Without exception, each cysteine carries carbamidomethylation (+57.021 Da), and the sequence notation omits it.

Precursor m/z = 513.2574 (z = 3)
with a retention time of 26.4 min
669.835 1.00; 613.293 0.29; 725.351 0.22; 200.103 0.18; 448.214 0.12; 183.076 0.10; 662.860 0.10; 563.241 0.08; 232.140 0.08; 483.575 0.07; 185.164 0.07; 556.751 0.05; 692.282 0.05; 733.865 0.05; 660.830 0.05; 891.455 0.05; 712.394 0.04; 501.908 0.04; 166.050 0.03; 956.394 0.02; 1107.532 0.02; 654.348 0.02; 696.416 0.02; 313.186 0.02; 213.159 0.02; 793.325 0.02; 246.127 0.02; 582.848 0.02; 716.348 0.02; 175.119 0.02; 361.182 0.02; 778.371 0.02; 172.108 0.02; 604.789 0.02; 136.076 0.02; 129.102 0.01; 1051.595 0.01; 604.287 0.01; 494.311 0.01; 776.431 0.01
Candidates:
* AQLLRYTEDSEGR - 99%
Modified residues: none | Chemical formula: C64H104N20O24 | Error: -1.9 ppm | Matched intensity: 80% | Neutral mass: 1536.750 Da | Order not fixed by the main ion series: none
Matched peaks: 175.119 y1 | 232.140 y2 | 361.182 y3 | 448.214 y4 | 563.241 y5 | 692.282 y6 | 793.325 y7 | 956.394 y8 | 556.751 y9(2+) | 613.293 y10(2+) | 669.835 y11(2+) | 733.865 y12(2+) | 200.103 b2 | 313.186 b3 | 604.287 y10-H2O(2+) | 660.830 y11-H2O(2+) | 725.351 y12-NH3(2+) | 183.076 b2-NH3 | 172.108 a2 | 136.076 imm. Y | 604.789 y10-H2O(2+) isotope

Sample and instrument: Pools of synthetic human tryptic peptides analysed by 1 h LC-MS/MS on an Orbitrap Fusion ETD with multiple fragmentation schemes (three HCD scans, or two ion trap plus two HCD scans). Conditions of this sample: run type: standard. Tandem mass spectra were obtained by HCD. No biological sample was used; the peptides were synthesised.